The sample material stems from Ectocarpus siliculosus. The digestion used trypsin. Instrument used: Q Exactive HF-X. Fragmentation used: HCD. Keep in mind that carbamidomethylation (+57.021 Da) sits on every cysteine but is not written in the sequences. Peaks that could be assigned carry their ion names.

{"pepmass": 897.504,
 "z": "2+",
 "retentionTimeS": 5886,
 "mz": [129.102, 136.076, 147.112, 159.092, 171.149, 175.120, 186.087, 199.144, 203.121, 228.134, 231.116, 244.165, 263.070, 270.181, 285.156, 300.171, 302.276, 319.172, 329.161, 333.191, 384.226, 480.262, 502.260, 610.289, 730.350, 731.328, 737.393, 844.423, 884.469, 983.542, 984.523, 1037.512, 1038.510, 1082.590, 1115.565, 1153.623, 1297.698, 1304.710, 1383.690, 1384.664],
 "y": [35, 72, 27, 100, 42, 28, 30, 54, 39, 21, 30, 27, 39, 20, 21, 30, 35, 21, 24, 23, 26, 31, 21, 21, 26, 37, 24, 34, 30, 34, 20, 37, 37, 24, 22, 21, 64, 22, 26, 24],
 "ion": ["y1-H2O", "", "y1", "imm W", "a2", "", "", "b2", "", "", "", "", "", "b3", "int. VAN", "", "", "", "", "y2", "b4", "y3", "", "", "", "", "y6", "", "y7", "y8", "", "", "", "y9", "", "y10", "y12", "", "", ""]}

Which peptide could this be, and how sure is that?
#1 VVANLGSAVVFGSIFWK	99%

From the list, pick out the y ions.
y1, y2, y3, y6, y7, y8, y9, y10 and y12.